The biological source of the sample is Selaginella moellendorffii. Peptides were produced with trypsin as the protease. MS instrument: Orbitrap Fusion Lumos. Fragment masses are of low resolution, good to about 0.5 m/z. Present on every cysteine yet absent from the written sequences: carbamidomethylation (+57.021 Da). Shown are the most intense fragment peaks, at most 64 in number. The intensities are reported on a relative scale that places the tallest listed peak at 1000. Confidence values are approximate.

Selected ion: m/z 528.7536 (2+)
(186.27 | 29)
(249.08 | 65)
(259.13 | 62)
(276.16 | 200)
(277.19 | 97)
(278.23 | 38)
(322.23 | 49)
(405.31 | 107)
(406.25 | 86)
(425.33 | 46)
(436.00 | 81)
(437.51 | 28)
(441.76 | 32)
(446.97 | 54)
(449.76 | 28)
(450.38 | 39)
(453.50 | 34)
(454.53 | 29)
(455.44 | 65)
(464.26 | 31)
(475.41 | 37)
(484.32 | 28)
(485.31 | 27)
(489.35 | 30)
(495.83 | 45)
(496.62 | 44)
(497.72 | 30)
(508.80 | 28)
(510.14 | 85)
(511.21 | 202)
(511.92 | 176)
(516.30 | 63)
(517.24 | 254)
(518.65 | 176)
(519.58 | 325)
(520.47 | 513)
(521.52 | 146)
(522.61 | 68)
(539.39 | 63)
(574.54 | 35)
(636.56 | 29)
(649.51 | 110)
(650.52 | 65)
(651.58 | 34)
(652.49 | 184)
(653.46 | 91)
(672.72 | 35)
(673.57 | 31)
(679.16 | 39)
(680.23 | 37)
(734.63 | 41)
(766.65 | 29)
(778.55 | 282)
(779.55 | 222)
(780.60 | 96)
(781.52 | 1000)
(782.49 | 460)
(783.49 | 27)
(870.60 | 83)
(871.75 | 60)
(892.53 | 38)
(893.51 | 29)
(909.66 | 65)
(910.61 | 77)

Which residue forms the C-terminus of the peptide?
Lysine, written K.

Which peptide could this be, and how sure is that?
FQELNYDK
Confidence in the match: 0.99
Other candidates: none close

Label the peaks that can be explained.
259.13: b2-NH3+ | 276.16: b2+ | 405.31: b3+ | 425.33: y3+ | 519.58: p-H2O++ | 539.39: y4+ | 652.49: y5+ | 653.46: y5+ M+1 | 778.55: b6-NH3+ | 781.52: y6+ | 782.49: y6+ M+1 | 909.66: y7+ | 910.61: b7+

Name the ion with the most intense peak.
At m/z 781.52: y6+, corresponding to the last 6 residues (ELNYDK), charge 1+.

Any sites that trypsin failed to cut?
No missed cleavages.

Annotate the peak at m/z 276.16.
The peak at m/z 276.16 belongs to b2+, i.e. the first 2 residues (FQ), charge 1+.

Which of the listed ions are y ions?
y3, y4, y5, y6 and y7.